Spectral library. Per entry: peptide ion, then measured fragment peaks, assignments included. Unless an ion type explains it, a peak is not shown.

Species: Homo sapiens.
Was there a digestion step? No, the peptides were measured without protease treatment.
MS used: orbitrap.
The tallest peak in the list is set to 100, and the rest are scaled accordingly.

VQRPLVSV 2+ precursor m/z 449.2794
-----
183.15: I = 4 (internal PL-CO)
187.11: I = 11 (y2-H2O)
205.12: I = 48 (y2)
211.11: I = 2 (b2-NH3)
211.14: I = 5 (internal PL)
228.14: I = 6 (b2)
241.15: I = 1 (b4(2+))
285.17: I = 2 (internal QR)
297.69: I = 4 (b5(2+))
304.19: I = 1 (y3)
310.21: I = 2 (internal PLV)
347.23: I = 1 (b6(2+))
356.24: I = 3 (a3)
367.21: I = 3 (b3-NH3)
367.25: I = 2 (internal RPL)
384.24: I = 25 (b3)
453.29: I = 2 (a4)
466.31: I = 1 (internal RPLV)
481.29: I = 4 (b4)
495.30: I = 3 (internal QRPL)
566.38: I = 80 (a5)
577.35: I = 4 (b5-NH3)
594.37: I = 76 (b5)
652.42: I = 2 (y6-H2O)
653.41: I = 4 (y6-NH3)
665.45: I = 100 (a6)
670.43: I = 14 (y6)
676.42: I = 2 (b6-NH3)
693.44: I = 44 (b6)
752.48: I = 17 (a7)
762.46: I = 14 (b7-H2O)
780.47: I = 15 (b7)
798.48: I = 20 (y7)
-----
Confidence: 0.99

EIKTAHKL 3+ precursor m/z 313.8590
-----
132.10: I = 25 (y1)
215.14: I = 37 (a2)
225.12: I = 10 (b2-H2O)
242.19: I = 11 (y2-H2O)
243.17: I = 19 (y2-NH3)
260.20: I = 80 (y2)
310.15: I = 51 (internal TAH)
331.69: I = 11 (b6-H2O(2+))
340.71: I = 16 (y6-NH3(2+))
349.22: I = 17 (y6(2+))
353.22: I = 29 (b3-H2O)
371.23: I = 7 (b3)
397.26: I = 100 (y3)
438.25: I = 57 (internal KTAH)
454.27: I = 60 (b4-H2O)
468.30: I = 15 (y4)
525.31: I = 32 (b5-H2O)
551.33: I = 10 (y5-H2O)
569.34: I = 47 (y5)
662.37: I = 25 (b6-H2O)
697.44: I = 7 (y6)
790.45: I = 20 (b7-H2O)
808.47: I = 21 (b7)
-----
Confidence: 0.99

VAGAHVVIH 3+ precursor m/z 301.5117
-----
143.12: I = 9 (a2)
156.08: I = 100 (y1)
266.13: I = 12 (internal GAH)
269.16: I = 19 (y2)
308.17: I = 5 (internal AHV)
336.20: I = 11 (internal HVV)
337.16: I = 19 (internal AGAH)
338.20: I = 4 (y6(2+))
365.19: I = 11 (internal GAHV)
368.23: I = 11 (y3)
407.24: I = 2 (internal AHVV)
408.24: I = 12 (a5)
436.23: I = 24 (b5)
449.29: I = 8 (y4-H2O)
467.30: I = 16 (y4)
507.31: I = 6 (a6)
517.29: I = 1 (b6-H2O)
535.30: I = 19 (b6)
604.36: I = 4 (y5)
732.42: I = 17 (y7)
803.46: I = 10 (y8)
-----
Confidence: 0.99

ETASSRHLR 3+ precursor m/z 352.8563
-----
145.10: I = 7 (internal TA-CO)
155.08: I = 15 (internal TA-H2O)
158.09: I = 3 (y1-NH3)
159.08: I = 2 (internal AS)
173.09: I = 8 (internal TA)
175.12: I = 26 (y1)
203.10: I = 2 (a2)
213.09: I = 3 (b2-H2O)
213.14: I = 2 (y3(2+))
251.15: I = 1 (internal HL)
252.48: I = 2 (y6(3+))
271.18: I = 2 (y2-NH3)
288.20: I = 7 (y2)
331.17: I = 3 (internal SSR)
369.21: I = 3 (y6-H2O(2+))
402.21: I = 4 (internal ASSR)
425.26: I = 13 (y3)
468.23: I = 3 (internal SSRH)
564.34: I = 4 (y4-NH3)
581.36: I = 4 (y4)
651.37: I = 14 (y5-NH3)
668.40: I = 19 (y5)
738.40: I = 30 (y6-NH3)
755.43: I = 76 (y6)
826.47: I = 100 (y7)
909.50: I = 5 (y8-H2O)
910.50: I = 1 (y8-NH3)
927.51: I = 20 (y8)
-----
Confidence: 0.99

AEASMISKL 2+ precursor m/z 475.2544
-----
132.10: I = 8 (y1)
173.09: I = 100 (a2)
201.09: I = 74 (b2)
243.17: I = 4 (y2-NH3)
260.20: I = 25 (y2)
270.11: I = 4 (internal EAS-H2O)
272.11: I = 27 (internal ASM-H2O)
272.13: I = 7 (b3)
288.12: I = 2 (internal EAS)
290.12: I = 12 (internal ASM)
314.15: I = 2 (internal SMI-H2O)
329.22: I = 7 (y3-H2O)
332.16: I = 7 (internal SMI)
341.15: I = 5 (b4-H2O)
347.23: I = 34 (y3)
359.16: I = 3 (b4)
403.20: I = 4 (internal ASMI)
419.16: I = 2 (internal EASM)
419.20: I = 3 (internal SMIS)
442.30: I = 2 (y4-H2O)
460.31: I = 17 (y4)
472.19: I = 1 (b5-H2O)
573.35: I = 1 (y5-H2O)
591.36: I = 9 (y5)
660.38: I = 2 (y6-H2O)
678.39: I = 12 (y6)
731.41: I = 5 (y7-H2O)
749.42: I = 22 (y7)
860.46: I = 3 (y8-H2O)
878.47: I = 2 (y8)
-----
Confidence: 0.99